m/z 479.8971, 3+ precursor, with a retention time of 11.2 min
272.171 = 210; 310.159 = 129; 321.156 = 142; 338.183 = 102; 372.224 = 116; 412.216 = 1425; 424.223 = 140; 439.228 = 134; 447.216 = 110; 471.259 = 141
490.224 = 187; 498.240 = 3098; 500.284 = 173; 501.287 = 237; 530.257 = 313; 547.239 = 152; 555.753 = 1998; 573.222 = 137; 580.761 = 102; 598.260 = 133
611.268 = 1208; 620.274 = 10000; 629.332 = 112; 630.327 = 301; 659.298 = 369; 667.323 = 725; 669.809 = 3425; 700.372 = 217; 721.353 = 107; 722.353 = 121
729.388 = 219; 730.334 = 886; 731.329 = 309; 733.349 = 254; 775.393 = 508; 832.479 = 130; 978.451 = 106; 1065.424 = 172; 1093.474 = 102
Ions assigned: [(620.274, "y10++"), (669.809, "y11++"), (498.240, "y8++"), (555.753, "y9++"), (412.216, "y6++"), (611.268, "y10-H2O++"), (667.323, "y5+"), (547.239, "y9-NH3++"), (321.156, "y2-NH3+"), (439.228, "y3+"), (978.451, "y8-NH3+"), (338.183, "y2+"), (1093.474, "y9-NH3+")]
Proposed peptides:
1. VVEDGDRPMTYR | 99%
Modified residues: none
Calculated mass: 1436.6718 Da
Matched intensity: 79%
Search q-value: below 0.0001

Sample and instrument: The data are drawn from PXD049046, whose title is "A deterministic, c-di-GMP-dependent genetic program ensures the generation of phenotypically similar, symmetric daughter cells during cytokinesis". Derived from Myxococcus xanthus. Digestion enzyme: trypsin. Peptides were fragmented with HCD and the spectra were recorded on Orbitrap Exploris 480.